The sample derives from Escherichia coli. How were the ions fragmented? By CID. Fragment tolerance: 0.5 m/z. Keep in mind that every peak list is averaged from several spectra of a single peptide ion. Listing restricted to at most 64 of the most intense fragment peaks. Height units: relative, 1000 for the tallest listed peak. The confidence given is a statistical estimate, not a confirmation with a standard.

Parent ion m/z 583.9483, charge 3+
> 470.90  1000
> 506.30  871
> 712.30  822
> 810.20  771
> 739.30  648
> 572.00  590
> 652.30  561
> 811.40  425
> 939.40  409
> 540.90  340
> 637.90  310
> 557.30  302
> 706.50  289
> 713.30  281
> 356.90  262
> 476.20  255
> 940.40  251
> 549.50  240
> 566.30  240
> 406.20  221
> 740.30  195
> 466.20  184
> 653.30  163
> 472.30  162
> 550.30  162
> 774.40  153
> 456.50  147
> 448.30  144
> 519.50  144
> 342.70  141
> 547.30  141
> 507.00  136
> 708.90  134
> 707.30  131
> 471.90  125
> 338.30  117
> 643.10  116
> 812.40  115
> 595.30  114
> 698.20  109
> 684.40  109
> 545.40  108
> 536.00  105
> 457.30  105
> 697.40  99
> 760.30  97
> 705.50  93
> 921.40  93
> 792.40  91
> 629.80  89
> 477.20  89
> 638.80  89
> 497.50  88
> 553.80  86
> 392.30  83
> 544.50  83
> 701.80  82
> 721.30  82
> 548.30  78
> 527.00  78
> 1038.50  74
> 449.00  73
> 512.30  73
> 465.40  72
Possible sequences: {"Q[-17.0265]NLHVHVEASGEQYR": 0.99}
Modifications: cyclisation to pyroglutamate on Q1 | Molecular formula: C75H112N24O25 | Calculated mass: 1748.8230 Da | Protein's organism: Escherichia coli
Fragment matches:
466.20  y3
595.30  y4
652.30  y5
739.30  y6
810.20  y7
939.40  y8
1038.50  y9
637.90  y11(2+)
706.50  y12(2+)
476.20  b4
712.30  b6
470.90  b8(2+)
506.30  b9(2+)
721.30  y6-H2O
547.30  a5 or y14(3+)
477.20  b4 M+1
653.30  y5 M+1
713.30  b6 M+1
740.30  y6 M+1